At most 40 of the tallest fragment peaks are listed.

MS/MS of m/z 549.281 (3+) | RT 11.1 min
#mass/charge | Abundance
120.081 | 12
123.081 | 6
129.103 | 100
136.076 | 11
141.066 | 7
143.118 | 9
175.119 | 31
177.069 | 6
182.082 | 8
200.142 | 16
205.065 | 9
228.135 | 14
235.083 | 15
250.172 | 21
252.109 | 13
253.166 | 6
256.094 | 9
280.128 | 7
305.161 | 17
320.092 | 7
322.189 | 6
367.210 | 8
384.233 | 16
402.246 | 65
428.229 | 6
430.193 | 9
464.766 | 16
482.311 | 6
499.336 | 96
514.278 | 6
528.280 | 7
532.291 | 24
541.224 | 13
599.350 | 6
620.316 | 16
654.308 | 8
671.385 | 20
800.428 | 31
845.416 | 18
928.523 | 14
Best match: M(+15.99)GDEVGIKEGDPVKR (99%)
PTMs: oxidation on M1 | Molecular formula: C68H116N20O25S | Calculated mass: 1644.8141 Da | Backbone bonds with an ion: 8 of 14 | Species: Nitrospira moscoviensis | Precursor neutral mass: 1644.821 Da | Specificity: one end was not made by the enzyme | Stretches of unproven order: M1-G2, V5-I7, G10-D11, P12-K14
Fragment ions: 499.34 [y4], 175.12 [y1], 800.43 [y7], 250.17 [y4^2+], 671.39 [y6], 464.77 [y8^2+], 928.52 [y8], 541.22 [b6-CH4SO], 256.09 [b3-CH4SO], 205.07 [b2], 430.19 [int(KEGD)], 654.31 [b7-CH4SO], 141.07 [b2-CH4SO], 320.09 [b3], 177.07 [a2], 599.35 [y11^2+], 482.31 [y4-NH3]

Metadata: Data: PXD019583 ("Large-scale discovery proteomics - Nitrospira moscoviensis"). The specimen is from Nitrospira moscoviensis. Conditions of this sample: strain: M-1; genome: NZ_CP011801.1; material: cells; medium: NOB mineral salts medium with nitrite; setting: membrane bioreactor, steady state; extract: membrane protein fraction (DDM solubilised). The digesting enzyme was chymotrypsin. Run on Q Exactive.